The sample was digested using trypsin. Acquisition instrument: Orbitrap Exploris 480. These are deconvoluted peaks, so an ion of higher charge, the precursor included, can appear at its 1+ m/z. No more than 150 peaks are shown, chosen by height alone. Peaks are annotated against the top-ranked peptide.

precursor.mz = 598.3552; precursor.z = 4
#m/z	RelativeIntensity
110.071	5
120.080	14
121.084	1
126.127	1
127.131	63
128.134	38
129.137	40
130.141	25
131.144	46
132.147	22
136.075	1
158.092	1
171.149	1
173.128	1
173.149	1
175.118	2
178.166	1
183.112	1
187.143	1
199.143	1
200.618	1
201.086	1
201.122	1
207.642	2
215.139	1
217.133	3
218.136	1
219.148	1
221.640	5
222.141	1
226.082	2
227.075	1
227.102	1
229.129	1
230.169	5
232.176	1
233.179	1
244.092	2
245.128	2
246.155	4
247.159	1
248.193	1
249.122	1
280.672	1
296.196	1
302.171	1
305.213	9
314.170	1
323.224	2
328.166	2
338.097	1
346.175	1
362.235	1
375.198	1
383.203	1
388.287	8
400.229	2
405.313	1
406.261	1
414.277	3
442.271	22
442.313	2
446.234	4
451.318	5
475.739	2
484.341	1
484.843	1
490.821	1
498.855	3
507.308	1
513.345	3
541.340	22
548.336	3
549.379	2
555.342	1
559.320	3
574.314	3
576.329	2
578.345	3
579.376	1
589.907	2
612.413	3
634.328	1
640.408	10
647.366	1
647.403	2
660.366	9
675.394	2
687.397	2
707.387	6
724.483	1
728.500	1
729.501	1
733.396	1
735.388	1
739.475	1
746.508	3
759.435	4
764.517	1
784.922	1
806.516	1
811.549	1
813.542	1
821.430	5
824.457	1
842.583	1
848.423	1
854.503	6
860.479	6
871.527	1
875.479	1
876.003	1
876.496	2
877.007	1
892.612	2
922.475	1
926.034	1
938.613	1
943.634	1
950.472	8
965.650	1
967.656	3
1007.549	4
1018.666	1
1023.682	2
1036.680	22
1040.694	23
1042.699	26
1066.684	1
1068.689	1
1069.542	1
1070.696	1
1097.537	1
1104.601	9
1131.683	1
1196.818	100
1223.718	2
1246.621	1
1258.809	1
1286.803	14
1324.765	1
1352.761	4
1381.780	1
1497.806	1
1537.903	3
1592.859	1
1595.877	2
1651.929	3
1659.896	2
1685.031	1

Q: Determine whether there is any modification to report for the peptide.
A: Yes, this peptide carries a TMTpro tag on the N-terminus and a TMTpro tag on K6.

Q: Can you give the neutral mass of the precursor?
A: Take the m/z, subtract 1.00728, multiply what remains by 4, and you get 2389.392 Da.

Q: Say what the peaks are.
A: 175.118: y1 +R; 246.155: y2 +A; 375.198: y3 +E; 446.234: y4 +A; 559.320: y5 +L; 660.366: y6 +T; 759.435: y7 +V; 860.479: y8 +T; 1007.549: y9 +F; 1104.601: y10 +P; 1651.929: y12 +DK(+304.21); 876.003: y13^2 +V; 442.271: b1 +(+304.21)-H; 221.640: b1^2; 541.340: b2 +V; 640.408: b3 +V; 739.475: b4 +V; 854.503: b5 +D; 1286.803: b6 +K(+304.21); 158.092: y1-NH3; 229.129: y2-NH3; 414.277: a1; 513.345: a2; 612.413: a3; 1258.809: a6; 302.171: int TVT; 314.170: int VVD; 328.166: int PFT-H2O; 346.175: int PFT; 647.403: int VDK(+304.21); 110.071: H immonium; 120.080: F immonium; 305.213: tag ion; 126.127: tag reporter; 127.131: tag reporter; 128.134: tag reporter; 129.137: tag reporter; 130.141: tag reporter; 131.144: tag reporter; 132.147: tag reporter; 121.084: F immonium isotope; 222.141: b1^2 isotope; 247.159: y2 isotope

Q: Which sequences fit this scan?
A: (+304.21)-HVVVDK(+304.21)PFTVTLAEAR
Conf.: near certain

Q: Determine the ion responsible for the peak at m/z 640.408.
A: The m/z 640.408 peak is b3, meaning the first 3 residues (HVV), charge 1+.

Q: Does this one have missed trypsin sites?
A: There are none.

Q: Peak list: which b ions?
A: b1, b2, b3, b4, b5 and b6.

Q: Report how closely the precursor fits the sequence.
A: Theoretical m/z 598.3567; mass error -2.6 ppm.